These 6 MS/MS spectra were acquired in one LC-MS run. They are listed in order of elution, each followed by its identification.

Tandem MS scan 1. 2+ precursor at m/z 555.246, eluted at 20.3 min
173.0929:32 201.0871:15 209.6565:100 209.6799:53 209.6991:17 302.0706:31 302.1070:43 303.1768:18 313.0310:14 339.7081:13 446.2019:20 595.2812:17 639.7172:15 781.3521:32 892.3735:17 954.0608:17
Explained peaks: 173.0929 is a2, 201.0871 is b2, 303.1768 is y2, 446.2019 is y7-H2O^2, 595.2812 is y4, 781.3521 is y6, 892.3735 is y7-NH3
Likeliest peptide: AEQGEYEQR
Certainty: near certain, 99%

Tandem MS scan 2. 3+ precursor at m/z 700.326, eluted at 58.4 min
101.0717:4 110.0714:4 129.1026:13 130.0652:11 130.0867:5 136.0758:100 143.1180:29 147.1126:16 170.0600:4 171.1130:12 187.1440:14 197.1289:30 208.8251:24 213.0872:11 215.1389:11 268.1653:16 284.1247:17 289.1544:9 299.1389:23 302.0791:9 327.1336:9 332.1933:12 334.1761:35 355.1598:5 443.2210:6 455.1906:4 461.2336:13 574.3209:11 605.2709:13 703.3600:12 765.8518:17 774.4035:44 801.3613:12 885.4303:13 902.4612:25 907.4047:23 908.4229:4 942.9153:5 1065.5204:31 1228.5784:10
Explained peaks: 101.0717 is immonium Q, 129.1026 is y1-H2O, 130.0867 is y1-NH3, 136.0758 is immonium Y, 147.1126 is y1, 187.1440 is a2, 197.1289 is y3^2, 215.1389 is b2, 268.1653 is b3-H2O, 284.1247 is int. APD, 355.1598 is int. APDA, 605.2709 is y15^3, 765.8518 is y12^2, 801.3613 is y13^2, 907.4047 is y15^2, 942.9153 is y16^2
Likeliest peptide: ITAPDAPYDDDQM[Oxidation]KEVFK
Certainty: very likely, 90%
Apparently also in the isolation window: GIYYQAEIEGQK, 2+, precursor 699.85. Ions: 171.1130 is b2, 332.1933 is y3, 334.1761 is b3, 461.2336 is y4, 574.3209 is y5, 703.3600 is y6, 774.4035 is y7, 902.4612 is y8, 1065.5204 is y9, 1228.5784 is y10

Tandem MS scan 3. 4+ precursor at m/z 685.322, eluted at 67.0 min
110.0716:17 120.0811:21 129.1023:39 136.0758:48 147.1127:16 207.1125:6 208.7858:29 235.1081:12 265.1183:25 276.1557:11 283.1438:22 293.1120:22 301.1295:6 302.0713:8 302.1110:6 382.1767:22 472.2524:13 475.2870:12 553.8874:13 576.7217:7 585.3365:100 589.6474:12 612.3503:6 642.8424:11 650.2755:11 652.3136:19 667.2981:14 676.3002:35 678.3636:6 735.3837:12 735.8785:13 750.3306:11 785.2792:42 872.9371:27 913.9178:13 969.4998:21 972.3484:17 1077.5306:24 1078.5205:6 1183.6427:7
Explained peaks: 110.0716 is immonium H, 129.1023 is y1-H2O, 147.1127 is y1, 283.1438 is b4-H2O, 475.2870 is y4, 576.7217 is b12-H2O^2, 589.6474 is y16^3, 612.3503 is y5, 642.8424 is y11^2, 678.3636 is y12^2, 735.3837 is y13^2, 735.8785 is y13^2+i, 969.4998 is y8, 972.3484 is b10, 1183.6427 is y10
Likeliest peptide: GSGVC[Carbamidomethyl]HDDSGPTVNATTIDELHSLQK
Certainty: very likely, 90%

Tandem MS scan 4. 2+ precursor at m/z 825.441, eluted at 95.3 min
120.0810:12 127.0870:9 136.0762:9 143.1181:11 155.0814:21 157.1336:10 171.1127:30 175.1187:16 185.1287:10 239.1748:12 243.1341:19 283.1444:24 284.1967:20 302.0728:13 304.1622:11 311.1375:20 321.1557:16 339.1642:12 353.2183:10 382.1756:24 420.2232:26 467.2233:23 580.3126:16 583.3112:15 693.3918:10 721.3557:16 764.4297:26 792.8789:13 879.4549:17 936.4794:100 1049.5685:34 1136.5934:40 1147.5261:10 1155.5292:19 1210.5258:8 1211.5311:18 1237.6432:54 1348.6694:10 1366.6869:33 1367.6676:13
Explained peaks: 136.0762 is immonium Y, 143.1181 is a2, 157.1336 is int. AI-CO, 171.1127 is b2, 175.1187 is y1, 185.1287 is int. AI, 243.1341 is int. IE, 284.1967 is b3, 304.1622 is y2, 467.2233 is y3, 580.3126 is y4, 583.3112 is b6-H2O, 693.3918 is y5, 764.4297 is y6, 879.4549 is y7, 936.4794 is y8, 1049.5685 is y9, 1136.5934 is y10, 1237.6432 is y11, 1348.6694 is y12-H2O, 1366.6869 is y12
Likeliest peptide: VAIETSIGDALLYER
Certainty: near certain, 99%

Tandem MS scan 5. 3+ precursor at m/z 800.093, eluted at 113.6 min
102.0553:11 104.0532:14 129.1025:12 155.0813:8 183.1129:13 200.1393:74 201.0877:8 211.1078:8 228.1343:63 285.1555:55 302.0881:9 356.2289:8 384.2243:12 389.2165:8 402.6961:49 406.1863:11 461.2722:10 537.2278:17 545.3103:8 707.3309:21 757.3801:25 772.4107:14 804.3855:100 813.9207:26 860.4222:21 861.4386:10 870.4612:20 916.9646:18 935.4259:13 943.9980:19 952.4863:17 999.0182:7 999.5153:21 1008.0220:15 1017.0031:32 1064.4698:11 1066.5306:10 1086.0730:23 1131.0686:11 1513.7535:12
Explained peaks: 129.1025 is y1-H2O, 200.1393 is a2, 211.1078 is b2-NH3, 228.1343 is b2, 285.1555 is b3, 356.2289 is a4, 384.2243 is b4, 389.2165 is int. QFL, 461.2722 is y4, 757.3801 is y14^2, 813.9207 is y15^2, 870.4612 is y16^2, 943.9980 is y17^2, 999.0182 is y18-H2O^2, 999.5153 is y18-NH3^2, 1008.0220 is y18^2, 1086.0730 is y20^2, 1513.7535 is y14
Likeliest peptide: NLGVQFLLGDLDDHTSLVNSIK
Certainty: very likely, 90%

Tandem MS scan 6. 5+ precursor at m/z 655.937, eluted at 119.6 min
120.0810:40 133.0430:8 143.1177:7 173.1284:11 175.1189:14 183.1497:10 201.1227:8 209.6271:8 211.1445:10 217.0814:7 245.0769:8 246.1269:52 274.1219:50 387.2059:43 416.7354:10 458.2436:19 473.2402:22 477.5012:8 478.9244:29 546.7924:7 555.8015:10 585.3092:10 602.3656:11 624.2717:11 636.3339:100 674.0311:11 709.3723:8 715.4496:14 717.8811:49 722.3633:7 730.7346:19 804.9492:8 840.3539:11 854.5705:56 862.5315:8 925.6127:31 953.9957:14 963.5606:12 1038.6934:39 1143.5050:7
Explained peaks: 120.0810 is immonium F, 175.1189 is y1, 217.0814 is b2, 416.7354 is y7^2, 473.2402 is int. PLFD, 478.9244 is y12^3, 636.3339 is y16^3, 674.0311 is y17^3, 709.3723 is y12-NH3^2, 717.8811 is y12^2, 730.7346 is y19^3, 840.3539 is b8, 953.9957 is y16^2, 1143.5050 is b11
Likeliest peptide: ESPGGPWEFVGLLPLFDPPRHDSAETIRR
Certainty: very likely, 90%

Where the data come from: Sample: Arabidopsis thaliana. Sample details: strain: Columbia-0; genotype: wild type. Peptides were produced with trypsin as the protease. The mass spectrometer used was Q Exactive HF, with HCD as the fragmentation method.